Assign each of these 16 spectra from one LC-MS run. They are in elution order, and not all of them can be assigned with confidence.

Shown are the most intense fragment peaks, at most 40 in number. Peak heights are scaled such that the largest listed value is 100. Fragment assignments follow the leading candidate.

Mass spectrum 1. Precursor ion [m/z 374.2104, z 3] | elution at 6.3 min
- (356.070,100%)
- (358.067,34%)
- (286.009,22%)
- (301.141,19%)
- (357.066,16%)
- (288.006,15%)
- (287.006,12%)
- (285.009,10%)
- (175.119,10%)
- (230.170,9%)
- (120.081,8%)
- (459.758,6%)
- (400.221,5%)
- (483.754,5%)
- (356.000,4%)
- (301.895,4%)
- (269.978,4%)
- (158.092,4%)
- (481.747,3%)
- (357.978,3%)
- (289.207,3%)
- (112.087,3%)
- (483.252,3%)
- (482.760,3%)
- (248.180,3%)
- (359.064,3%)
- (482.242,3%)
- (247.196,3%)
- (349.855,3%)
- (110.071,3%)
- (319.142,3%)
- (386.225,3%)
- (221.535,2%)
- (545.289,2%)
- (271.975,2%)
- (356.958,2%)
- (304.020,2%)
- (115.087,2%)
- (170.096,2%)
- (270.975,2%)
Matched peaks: 175.119 (y1 +R), 400.221 (b8^2+), 158.092 (y1-17), 112.087 (R-17 immonium), 120.081 (F immonium), 230.170 (tag ion)
Call: (+229.16)-GR(+14.02)GGGGGGFR (outside chance)

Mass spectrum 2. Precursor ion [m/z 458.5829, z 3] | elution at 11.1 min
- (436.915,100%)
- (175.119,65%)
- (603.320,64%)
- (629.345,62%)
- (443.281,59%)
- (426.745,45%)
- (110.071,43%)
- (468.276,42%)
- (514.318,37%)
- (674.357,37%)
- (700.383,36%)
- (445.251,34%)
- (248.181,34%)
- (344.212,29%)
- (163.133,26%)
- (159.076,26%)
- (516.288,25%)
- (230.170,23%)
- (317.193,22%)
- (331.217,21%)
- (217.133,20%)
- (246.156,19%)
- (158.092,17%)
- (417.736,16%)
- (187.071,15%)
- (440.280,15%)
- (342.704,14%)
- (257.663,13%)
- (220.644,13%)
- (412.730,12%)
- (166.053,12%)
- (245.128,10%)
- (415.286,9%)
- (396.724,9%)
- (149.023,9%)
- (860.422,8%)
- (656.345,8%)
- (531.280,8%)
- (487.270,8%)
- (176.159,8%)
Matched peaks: 175.119 (y1 +R), 246.156 (y2 +A), 317.193 (y3 +A), 445.251 (y4 +Q), 516.288 (y5 +A), 603.320 (y6 +S), 674.357 (y7 +A), 860.422 (y9 +N(+0.98)A), 344.212 (b1 +(+229.16)-N), 443.281 (b2 +V), 514.318 (b3 +A), 629.345 (b4 +N(+0.98)), 700.383 (b5 +A), 158.092 (y1-17), 656.345 (y7-18), 415.286 (a2), 159.076 (internal AS), 187.071 (internal AN(+0.98)), 230.170 (tag ion)
Call: (+229.16)-NVAN(+0.98)AASAQAAR (secure)
Explained intensity: 55%; Residues whose order the peaks leave open: none

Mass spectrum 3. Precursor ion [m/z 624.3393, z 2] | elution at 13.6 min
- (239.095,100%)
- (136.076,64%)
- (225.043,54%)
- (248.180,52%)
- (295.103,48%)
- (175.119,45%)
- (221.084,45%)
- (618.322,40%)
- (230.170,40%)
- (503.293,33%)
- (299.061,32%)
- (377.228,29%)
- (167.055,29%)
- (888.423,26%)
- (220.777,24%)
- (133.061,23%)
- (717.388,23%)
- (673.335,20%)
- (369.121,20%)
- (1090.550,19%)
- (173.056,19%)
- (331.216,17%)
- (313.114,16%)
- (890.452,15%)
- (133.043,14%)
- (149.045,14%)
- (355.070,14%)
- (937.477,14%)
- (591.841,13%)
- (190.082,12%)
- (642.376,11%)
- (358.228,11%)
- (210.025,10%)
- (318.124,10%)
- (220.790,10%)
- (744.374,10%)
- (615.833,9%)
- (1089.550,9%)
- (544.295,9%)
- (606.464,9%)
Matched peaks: 175.119 (y1 +R), 890.452 (y8), 358.228 (b1 +(+229.16)-Q), 642.376 (b4 +GVQ), 318.124 (y2-17), 615.833 (precursor-17^2+), 133.043 (C(cam) immonium), 230.170 (tag ion)
Call: (+229.16)-QGVQVTAC(+57.02)R (uncertain)

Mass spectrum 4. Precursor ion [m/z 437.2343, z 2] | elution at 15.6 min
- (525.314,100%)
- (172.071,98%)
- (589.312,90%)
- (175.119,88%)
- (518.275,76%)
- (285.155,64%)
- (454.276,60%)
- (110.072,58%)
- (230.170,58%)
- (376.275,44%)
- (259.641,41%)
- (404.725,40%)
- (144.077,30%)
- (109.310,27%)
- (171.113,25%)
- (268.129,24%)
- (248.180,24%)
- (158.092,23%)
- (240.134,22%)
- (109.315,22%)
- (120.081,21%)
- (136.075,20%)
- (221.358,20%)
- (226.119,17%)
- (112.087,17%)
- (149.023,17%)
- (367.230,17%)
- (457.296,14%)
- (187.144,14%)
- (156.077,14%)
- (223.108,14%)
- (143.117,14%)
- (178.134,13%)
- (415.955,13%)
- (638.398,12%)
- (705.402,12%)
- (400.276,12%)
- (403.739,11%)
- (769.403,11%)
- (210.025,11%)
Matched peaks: 175.119 (y1 +R), 518.275 (y4 +PM(+15.99)V), 259.641 (y4^2+), 589.312 (y5 +A), 172.071 (b2 +NG), 285.155 (b3 +I), 158.092 (y1-17), 454.276 (y4-64), 525.314 (y5-64), 638.398 (y6-64), 268.129 (b3-17), 144.077 (a2), 143.117 (internal GI-28), 171.113 (internal GI), 112.087 (R-17 immonium)
Call: NGIAPM(+15.99)VR (probable)
Explained intensity: 58%; Residues whose order the peaks leave open: N1-G2, P5-V7

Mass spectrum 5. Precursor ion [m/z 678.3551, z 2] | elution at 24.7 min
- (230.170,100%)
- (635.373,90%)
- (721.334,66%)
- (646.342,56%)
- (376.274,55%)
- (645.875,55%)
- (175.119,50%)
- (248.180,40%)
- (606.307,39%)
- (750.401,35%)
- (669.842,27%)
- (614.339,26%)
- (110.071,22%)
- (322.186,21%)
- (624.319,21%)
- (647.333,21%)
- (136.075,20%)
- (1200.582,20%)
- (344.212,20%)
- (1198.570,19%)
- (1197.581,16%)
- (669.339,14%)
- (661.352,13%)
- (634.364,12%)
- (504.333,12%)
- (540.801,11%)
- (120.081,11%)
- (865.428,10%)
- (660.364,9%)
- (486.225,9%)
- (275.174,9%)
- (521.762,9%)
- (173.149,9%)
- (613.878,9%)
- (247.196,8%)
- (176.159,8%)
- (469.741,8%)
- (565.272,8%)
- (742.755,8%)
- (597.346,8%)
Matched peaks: 376.274 (y1 +K(+229.16)), 504.333 (y2 +Q), 635.373 (y3 +M), 750.401 (y4 +N(+0.98)), 865.428 (y5 +D), 344.212 (b1 +(+229.16)-N), 606.307 (b3 +FD), 721.334 (b4 +N(+0.98)), 669.842 (precursor-17^2+), 120.081 (F immonium), 230.170 (tag ion)
Call: (+229.16)-NFDN(+0.98)MQK(+229.16) (secure)
Explained intensity: 46%; Residues whose order the peaks leave open: none

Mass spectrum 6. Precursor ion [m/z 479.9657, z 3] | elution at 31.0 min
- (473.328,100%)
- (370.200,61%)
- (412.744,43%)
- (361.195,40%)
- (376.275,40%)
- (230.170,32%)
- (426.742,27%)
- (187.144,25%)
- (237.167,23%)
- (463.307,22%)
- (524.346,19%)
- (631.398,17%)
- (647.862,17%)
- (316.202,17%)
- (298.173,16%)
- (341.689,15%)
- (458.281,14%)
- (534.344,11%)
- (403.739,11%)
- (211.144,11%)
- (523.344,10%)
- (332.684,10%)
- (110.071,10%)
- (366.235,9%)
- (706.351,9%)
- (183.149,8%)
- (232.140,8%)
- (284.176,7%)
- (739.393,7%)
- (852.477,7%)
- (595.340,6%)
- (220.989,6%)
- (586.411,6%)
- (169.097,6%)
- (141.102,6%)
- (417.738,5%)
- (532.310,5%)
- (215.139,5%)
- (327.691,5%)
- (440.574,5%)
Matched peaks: 376.275 (y1 +K(+229.16)), 473.328 (y2 +P), 237.167 (y2^2+), 586.411 (y3 +L), 458.281 (b2 +(+229.16)-ID), 595.340 (b3 +H), 298.173 (b3^2+), 341.689 (b4^2+ +S), 739.393 (b5 +G), 370.200 (b5^2+), 852.477 (b6 +L), 426.742 (b6^2+), 332.684 (b4-18^2+), 361.195 (b5-18^2+), 417.738 (b6-18^2+), 183.149 (internal LP-28), 211.144 (internal LP), 110.071 (H immonium), 230.170 (tag ion)
Call: (+229.16)-IDHSGLLPK(+229.16) (secure)
Explained intensity: 63%; Residues whose order the peaks leave open: I1-D2

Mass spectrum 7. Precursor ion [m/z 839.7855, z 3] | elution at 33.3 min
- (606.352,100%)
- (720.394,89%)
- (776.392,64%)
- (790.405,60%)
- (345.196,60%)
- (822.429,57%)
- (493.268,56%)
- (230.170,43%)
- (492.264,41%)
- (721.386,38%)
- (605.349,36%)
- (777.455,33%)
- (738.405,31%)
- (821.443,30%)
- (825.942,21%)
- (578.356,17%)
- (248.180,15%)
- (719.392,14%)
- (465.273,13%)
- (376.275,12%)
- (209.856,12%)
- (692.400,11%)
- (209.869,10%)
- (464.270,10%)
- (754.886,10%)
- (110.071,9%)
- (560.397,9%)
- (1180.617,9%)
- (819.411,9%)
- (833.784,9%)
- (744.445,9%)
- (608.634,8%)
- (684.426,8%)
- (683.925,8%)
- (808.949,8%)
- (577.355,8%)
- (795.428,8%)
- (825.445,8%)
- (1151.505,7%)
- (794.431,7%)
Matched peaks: no assignments
Call: no confident match

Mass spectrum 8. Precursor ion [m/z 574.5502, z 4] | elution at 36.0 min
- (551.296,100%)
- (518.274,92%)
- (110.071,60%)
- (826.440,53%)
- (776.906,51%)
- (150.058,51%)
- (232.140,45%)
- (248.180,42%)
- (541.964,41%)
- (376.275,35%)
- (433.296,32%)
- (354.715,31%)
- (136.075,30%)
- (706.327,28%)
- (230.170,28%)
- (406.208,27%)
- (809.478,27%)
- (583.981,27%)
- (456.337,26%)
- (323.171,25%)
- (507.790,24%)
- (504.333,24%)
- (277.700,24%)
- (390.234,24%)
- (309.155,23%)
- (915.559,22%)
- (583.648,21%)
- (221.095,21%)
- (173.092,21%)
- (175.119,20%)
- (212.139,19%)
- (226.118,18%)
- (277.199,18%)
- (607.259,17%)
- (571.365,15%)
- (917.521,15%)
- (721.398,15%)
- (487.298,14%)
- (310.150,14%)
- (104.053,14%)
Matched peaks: 150.058 (y1 +M), 221.095 (y2 +A), 571.365 (b3 +(+229.16)-DII), 354.715 (b4^2+ +H), 390.234 (b5^2+ +A), 776.906 (b12^2+), 518.274 (b12^3+), 826.440 (b13^2+ +V), 551.296 (b13^3+), 583.648 (b14^3+ +P), 173.092 (internal TA), 226.118 (internal PQ), 323.171 (internal PPQ), 104.053 (M immonium), 110.071 (H immonium), 230.170 (tag ion), 583.981 (b14^3+ M+1)
Call: (+229.16)-DIIHAIAAHHEDVPPQTAM (probable)
Explained intensity: 53%; Residues whose order the peaks leave open: D1-I3, I6-D12, P15-T17

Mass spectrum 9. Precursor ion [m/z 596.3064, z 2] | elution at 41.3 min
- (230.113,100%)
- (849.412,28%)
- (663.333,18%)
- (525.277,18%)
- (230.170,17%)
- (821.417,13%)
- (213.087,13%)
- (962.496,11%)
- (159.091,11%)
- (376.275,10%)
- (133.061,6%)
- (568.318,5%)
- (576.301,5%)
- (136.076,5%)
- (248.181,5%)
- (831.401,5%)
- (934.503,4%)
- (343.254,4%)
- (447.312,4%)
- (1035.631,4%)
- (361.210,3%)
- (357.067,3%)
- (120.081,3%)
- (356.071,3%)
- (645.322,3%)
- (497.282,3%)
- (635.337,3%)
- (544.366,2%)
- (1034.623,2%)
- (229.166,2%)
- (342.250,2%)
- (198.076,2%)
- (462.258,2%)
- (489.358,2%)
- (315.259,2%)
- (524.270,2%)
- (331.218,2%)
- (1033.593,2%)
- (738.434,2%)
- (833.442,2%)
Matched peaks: 133.061 (y1 +N), 230.113 (y2 +P), 331.218 (b1 +(+229.16)-T), 462.258 (b2 +M), 576.301 (b3 +N), 663.333 (b4 +S), 849.412 (b5 +W), 962.496 (b6 +I), 213.087 (y2-17), 645.322 (b4-18), 831.401 (b5-18), 635.337 (a4), 821.417 (a5), 934.503 (a6), 159.091 (W immonium), 230.170 (tag ion)
Call: (+229.16)-TMNSWIPN (secure)
Explained intensity: 72%; Residues whose order the peaks leave open: none

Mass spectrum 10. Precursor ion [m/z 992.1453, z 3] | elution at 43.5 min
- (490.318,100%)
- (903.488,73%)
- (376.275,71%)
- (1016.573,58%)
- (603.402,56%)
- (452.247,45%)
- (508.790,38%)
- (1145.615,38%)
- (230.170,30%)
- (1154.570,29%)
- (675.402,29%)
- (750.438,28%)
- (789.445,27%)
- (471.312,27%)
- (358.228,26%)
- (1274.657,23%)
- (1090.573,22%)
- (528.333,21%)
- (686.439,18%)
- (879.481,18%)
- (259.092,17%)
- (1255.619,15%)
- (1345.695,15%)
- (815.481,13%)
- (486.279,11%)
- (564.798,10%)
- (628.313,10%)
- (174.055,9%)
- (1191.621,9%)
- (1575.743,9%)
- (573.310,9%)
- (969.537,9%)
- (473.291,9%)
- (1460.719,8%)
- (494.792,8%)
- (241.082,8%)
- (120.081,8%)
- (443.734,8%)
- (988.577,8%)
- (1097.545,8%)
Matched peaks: 376.275 (y1 +K(+229.16)), 490.318 (y2 +N), 603.402 (y3 +L), 750.438 (y4 +M(+15.99)), 879.481 (y5 +E), 1097.545 (y6 +W(+31.99)), 1154.570 (y7 +G), 1255.619 (y8 +T), 628.313 (y8^2+), 358.228 (b1 +(+229.16)-Q), 471.312 (b2 +L), 528.333 (b3 +G), 675.402 (b4 +F), 789.445 (b5 +N), 903.488 (b6 +N), 1016.573 (b7 +I), 1145.615 (b8 +E), 1274.657 (b9 +E), 1345.695 (b10 +A), 1460.719 (b11 +D), 1575.743 (b12 +D), 473.291 (y2-17), 686.439 (y4-64), 815.481 (y5-64), 1090.573 (y7-64), 1191.621 (y8-64), 988.577 (a7), 241.082 (internal EE-18), 259.092 (internal EE), 120.081 (F immonium), 230.170 (tag ion)
Call: (+229.16)-QLGFNNIEEADDGSTGW(+31.99)EM(+15.99)LNK(+229.16) (probable)
Explained intensity: 85%; Residues whose order the peaks leave open: G13-S14

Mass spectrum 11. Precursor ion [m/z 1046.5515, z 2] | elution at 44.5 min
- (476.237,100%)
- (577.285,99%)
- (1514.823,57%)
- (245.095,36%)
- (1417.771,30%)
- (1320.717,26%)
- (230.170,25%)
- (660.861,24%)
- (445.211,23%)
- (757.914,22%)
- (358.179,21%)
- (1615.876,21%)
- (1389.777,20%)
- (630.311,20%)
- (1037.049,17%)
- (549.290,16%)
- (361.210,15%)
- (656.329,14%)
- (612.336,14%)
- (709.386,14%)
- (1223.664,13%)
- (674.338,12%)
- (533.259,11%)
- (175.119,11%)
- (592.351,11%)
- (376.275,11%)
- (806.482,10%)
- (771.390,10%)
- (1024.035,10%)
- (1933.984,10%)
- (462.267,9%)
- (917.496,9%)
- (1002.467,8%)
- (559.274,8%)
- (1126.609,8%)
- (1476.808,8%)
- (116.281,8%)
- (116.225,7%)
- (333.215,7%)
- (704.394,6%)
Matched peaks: 175.119 (y1 +R), 462.267 (y4 +SSL), 704.394 (y6 +LE), 1126.609 (y10), 1223.664 (y11 +P), 612.336 (y11^2+), 1320.717 (y12 +P), 660.861 (y12^2+), 1417.771 (y13 +P), 709.386 (y13^2+), 1514.823 (y14 +P), 757.914 (y14^2+), 1615.876 (y15 +T), 361.210 (b1 +(+229.16)-M), 476.237 (b2 +D), 577.285 (b3 +T), 674.338 (b4 +P), 771.390 (b5 +P), 559.274 (b3-18), 656.329 (b4-18), 333.215 (a1), 549.290 (a3), 1037.049 (precursor-18^2+), 230.170 (tag ion)
Call: (+229.16)-MDTPPPPPPVELESSLR with an M+1 precursor (secure)
Explained intensity: 72%; Residues whose order the peaks leave open: P8-E11, L12-E13, S14-L16

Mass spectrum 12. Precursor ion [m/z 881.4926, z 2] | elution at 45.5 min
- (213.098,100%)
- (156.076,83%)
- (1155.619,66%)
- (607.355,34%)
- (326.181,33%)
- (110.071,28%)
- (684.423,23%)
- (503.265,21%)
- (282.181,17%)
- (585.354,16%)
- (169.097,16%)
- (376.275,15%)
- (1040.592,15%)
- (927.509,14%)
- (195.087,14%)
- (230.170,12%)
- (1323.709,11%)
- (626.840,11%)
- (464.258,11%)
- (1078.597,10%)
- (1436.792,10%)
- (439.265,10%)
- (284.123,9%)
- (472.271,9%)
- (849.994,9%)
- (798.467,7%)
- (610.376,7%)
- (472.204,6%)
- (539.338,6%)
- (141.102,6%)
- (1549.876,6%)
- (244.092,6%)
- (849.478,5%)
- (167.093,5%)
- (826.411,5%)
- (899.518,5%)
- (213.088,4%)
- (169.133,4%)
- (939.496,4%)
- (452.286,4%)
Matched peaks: 156.076 (y1 +H), 213.098 (y2 +G), 326.181 (y3 +I), 439.265 (y4 +L), 607.355 (y6 +PA), 472.271 (b3 +(+229.16)-GGQ), 585.354 (b4 +I), 684.423 (b5 +V), 798.467 (b6 +N), 927.509 (b7 +E), 1040.592 (b8 +L), 1155.619 (b9 +D), 1323.709 (b11 +PA), 1436.792 (b12 +L), 1549.876 (b13 +I), 195.087 (y2-18), 899.518 (a7), 141.102 (internal PA-28), 169.097 (internal PA), 213.088 (internal DP), 244.092 (internal NE), 282.181 (internal PAL), 284.123 (internal DPA), 452.286 (internal PALIG), 472.204 (internal NELD), 110.071 (H immonium), 230.170 (tag ion)
Call: (+229.16)-GGQIVNELDPALIGH (secure)
Explained intensity: 83%; Residues whose order the peaks leave open: G1-Q3, P10-A11

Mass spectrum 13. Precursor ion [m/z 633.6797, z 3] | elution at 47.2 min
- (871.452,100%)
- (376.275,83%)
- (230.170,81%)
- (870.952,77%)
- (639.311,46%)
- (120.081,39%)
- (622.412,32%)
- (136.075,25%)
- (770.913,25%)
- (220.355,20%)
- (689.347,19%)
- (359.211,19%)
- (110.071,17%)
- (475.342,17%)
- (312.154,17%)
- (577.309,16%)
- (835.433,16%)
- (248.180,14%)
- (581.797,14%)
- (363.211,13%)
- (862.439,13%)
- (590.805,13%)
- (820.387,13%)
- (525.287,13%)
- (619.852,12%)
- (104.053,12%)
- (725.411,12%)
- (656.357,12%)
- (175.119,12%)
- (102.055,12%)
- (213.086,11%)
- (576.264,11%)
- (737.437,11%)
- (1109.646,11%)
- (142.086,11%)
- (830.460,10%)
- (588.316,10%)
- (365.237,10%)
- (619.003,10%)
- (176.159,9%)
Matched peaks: 376.275 (y1 +K(+229.16)), 475.342 (y2 +V), 622.412 (y3 +F), 737.437 (y4 +D), 656.357 (y10^2+), 770.913 (y13^2+ +TGA), 359.211 (b1 +(+229.16)-E), 588.316 (b4 +TGA), 102.055 (E immonium), 120.081 (F immonium), 230.170 (tag ion)
Call: (+229.16)-ETGAPAAAIEDFVK(+229.16), carrying a sodium ion in place of a proton (+21.982 Da) at an undetermined site (uncertain)

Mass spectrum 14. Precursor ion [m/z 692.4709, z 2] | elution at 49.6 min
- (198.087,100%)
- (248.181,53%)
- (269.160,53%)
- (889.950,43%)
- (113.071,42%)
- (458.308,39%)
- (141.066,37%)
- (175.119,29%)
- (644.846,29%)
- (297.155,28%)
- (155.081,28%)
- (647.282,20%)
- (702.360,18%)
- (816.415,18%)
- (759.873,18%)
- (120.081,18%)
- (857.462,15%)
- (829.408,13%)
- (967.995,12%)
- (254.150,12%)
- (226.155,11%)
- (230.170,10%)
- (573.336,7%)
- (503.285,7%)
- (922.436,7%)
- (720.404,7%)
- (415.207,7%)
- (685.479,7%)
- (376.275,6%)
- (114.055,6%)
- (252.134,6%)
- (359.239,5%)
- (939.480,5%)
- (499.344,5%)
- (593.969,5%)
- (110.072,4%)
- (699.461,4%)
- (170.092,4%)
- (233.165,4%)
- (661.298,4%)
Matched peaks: 376.275 (y1 +K(+229.16)), 685.479 (y4 +PVL), 499.344 (b3 +(+229.16)-AVV), 699.461 (b5 +SL), 230.170 (tag ion)
Call: (+229.16)-AVVSLPVLK(+229.16) (outside chance)

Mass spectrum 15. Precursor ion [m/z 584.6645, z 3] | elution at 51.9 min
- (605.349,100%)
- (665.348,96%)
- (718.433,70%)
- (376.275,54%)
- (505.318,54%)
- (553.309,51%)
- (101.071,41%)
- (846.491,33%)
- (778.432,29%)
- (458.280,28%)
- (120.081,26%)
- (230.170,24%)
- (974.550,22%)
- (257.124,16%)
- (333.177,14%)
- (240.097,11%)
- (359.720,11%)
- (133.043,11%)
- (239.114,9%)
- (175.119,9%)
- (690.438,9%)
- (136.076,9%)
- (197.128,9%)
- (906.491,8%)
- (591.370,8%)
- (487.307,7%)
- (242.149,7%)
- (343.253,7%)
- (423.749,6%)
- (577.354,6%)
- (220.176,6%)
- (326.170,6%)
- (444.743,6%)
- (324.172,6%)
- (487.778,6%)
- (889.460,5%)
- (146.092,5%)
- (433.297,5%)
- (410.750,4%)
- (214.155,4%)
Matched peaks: 376.275 (y1 +K(+229.16)), 505.318 (y2 +E), 665.348 (y3 +C(+57.02)), 333.177 (y3^2+), 778.432 (y4 +L), 906.491 (y5 +Q), 343.253 (b1 +(+229.16)-L), 458.280 (b2 +N(+0.98)), 605.349 (b3 +F), 718.433 (b4 +I), 846.491 (b5 +Q), 974.550 (b6 +Q), 487.307 (y2-18), 324.172 (y3-18^2+), 889.460 (y5-17), 444.743 (y5-18^2+), 577.354 (a3), 690.438 (a4), 214.155 (internal IQ-28), 242.149 (internal IQ), 257.124 (internal QQ), 101.071 (Q immonium), 120.081 (F immonium), 133.043 (C(cam) immonium), 230.170 (tag ion)
Call: (+229.16)-LN(+0.98)FIQQLC(+57.02)EK(+229.16) (secure)
Explained intensity: 81%; Residues whose order the peaks leave open: none

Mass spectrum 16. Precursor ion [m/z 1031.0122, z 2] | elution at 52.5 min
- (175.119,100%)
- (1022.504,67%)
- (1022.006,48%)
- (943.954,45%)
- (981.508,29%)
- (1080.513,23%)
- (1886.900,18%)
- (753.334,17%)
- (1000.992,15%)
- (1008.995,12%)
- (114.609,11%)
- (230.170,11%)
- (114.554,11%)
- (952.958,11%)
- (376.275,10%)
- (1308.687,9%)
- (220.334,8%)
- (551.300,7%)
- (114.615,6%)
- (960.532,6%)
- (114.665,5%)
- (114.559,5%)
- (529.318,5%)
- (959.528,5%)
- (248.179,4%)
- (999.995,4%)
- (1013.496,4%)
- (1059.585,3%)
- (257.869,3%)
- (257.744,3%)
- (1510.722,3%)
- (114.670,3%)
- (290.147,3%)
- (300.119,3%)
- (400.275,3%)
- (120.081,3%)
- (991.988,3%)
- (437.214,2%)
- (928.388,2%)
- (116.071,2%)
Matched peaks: 175.119 (y1 +R), 290.147 (y2 +D), 437.214 (y3 +F), 753.334 (y6 +GMQ), 1080.513 (y9 +VVE), 1510.722 (y13), 400.275 (b2 +(+229.16)-GL), 551.300 (b3 +E(+21.98)), 981.508 (b7), 1308.687 (b10 +VVE), 1886.900 (b15), 1022.006 (precursor-18^2+), 1022.504 (precursor-17^2+), 120.081 (F immonium), 230.170 (tag ion)
Call: (+229.16)-GLETTLDVVEGMQFDR, carrying a sodium ion in place of a proton (+21.982 Da) at an undetermined site (uncertain)

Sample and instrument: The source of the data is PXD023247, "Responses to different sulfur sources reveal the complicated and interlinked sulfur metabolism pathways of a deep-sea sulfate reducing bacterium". Species of origin: Oceanidesulfovibrio marinus. Conditions of this sample: run type: fraction series; strain: CS1; material: cells. Proteins were proteolysed with trypsin. Fragmentation by HCD; spectra measured on Q Exactive Plus.